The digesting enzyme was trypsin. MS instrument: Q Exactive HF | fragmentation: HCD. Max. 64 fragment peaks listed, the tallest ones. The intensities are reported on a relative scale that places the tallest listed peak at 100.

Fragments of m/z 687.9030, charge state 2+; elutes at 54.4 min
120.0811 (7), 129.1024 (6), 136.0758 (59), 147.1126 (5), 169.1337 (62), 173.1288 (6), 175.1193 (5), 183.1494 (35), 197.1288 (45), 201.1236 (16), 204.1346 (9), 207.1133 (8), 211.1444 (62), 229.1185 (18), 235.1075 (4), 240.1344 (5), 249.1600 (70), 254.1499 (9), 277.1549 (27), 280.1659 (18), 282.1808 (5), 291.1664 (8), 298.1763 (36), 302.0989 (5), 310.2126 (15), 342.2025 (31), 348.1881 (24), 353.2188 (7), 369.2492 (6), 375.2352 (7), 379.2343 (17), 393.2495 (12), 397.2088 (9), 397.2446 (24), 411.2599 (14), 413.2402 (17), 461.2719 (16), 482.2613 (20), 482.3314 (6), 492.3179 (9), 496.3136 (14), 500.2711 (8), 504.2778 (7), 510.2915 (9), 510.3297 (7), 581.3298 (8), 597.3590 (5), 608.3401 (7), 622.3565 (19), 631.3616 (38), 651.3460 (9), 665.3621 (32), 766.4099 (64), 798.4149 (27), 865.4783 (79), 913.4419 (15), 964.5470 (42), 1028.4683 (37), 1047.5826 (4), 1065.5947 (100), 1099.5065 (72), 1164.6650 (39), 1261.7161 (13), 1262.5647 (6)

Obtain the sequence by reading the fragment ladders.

Given a precursor m/z of 687.9030 and a charge of 2+, the neutral mass equals 1373.791 Da.

Here is the y series, read from the C-terminus and starting from water plus a proton (19.018):
y1 147.1126: +128.0948 = K
y2 204.1346: +57.0220 = G
y3 291.1664: +87.0318 = S
y4 348.1881: +57.0217 = G
y5 461.2719: +113.0838 = L/I
y6 608.3401: +147.0682 = F
y7 665.3621: +57.0220 = G
y8 766.4099: +101.0478 = T
y9 865.4783: +99.0684 = V
y10 964.5470: +99.0687 = V
y11 1065.5947: +101.0477 = T
y12 1164.6650: +99.0703 = V
y13 1261.7161: +97.0511 = P
Subtract the last y ion from the whole peptide (MH+): 113.08 = L/I

b ladder (N-terminus first), start = proton (1.007):
b2 211.1444: +210.1371 = a gap (could be L/I + P, in either order)
b3 310.2126: +99.0682 = V
b4 411.2599: +101.0473 = T
b5 510.3297: +99.0698 = V

matched_peptide = IPVTVVTGFLGSGK; calculated_mass = 1373.792 Da. These steps cannot tell L from I.

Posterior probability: 0.99
Fragment assignments:
imm. F	120.0811
y1-H2O	129.1024
y1	147.1126
int(PV-CO)	169.1337
int(VT-CO)	173.1288
a2	183.1494
int(PV)	197.1288
int(VT)	201.1236
y2	204.1346
b2	211.1444
int(PVT-H2O)	280.1659
y3	291.1664
int(PVT)	298.1763
b3	310.2126
y4	348.1881
b4-H2O	393.2495
int(PVTV)	397.2446
b4	411.2599
y5	461.2719
a5	482.3314
b5-H2O	492.3179
int(PVTVV)	496.3136
b5	510.3297
int(PVTVVT)	597.3590
y6	608.3401
y13-H2O++	622.3565
y13++	631.3616
y7	665.3621
y8	766.4099
y9	865.4783
y10	964.5470
y11-H2O	1047.5826
y11	1065.5947
y12	1164.6650
y13	1261.7161